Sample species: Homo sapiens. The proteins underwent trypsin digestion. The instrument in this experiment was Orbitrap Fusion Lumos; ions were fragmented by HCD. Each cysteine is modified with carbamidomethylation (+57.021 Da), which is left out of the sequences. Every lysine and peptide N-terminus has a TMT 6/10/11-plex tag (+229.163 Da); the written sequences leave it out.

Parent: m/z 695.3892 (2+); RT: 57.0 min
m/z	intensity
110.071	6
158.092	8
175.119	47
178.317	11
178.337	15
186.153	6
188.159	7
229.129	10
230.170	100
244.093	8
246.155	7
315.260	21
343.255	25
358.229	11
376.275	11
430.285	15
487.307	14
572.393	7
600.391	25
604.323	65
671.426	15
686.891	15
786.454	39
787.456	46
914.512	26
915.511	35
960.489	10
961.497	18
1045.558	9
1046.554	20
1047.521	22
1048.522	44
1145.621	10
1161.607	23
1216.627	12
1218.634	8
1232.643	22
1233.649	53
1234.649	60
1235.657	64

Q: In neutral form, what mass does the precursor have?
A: Multiplying (m/z − 1.00728) by 2 gives a neutral mass of 1388.764 Da.

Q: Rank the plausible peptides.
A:
1. LSGLADQMVAR [confident, 99%]

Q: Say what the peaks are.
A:
y1: 175.12
y2: 246.16
y5: 604.32
y9: 960.49
y10: 1047.52
b1: 343.26
b2: 430.29
b3: 487.31
b4: 600.39
b5: 671.43
b6: 786.45
b7: 914.51
b8: 1045.56
y1-NH3: 158.09
y2-NH3: 229.13
a1: 315.26
a4: 572.39
whole tag: 230.17

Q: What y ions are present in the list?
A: y1, y2, y5, y9 and y10.

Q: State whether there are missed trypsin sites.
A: No missed cleavages.

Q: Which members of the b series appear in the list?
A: b1, b2, b3, b4, b5, b6, b7 and b8.

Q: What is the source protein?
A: CD2 antigen cytoplasmic tail-binding protein 2 (CD2BP2, O95400), residues 202 to 212.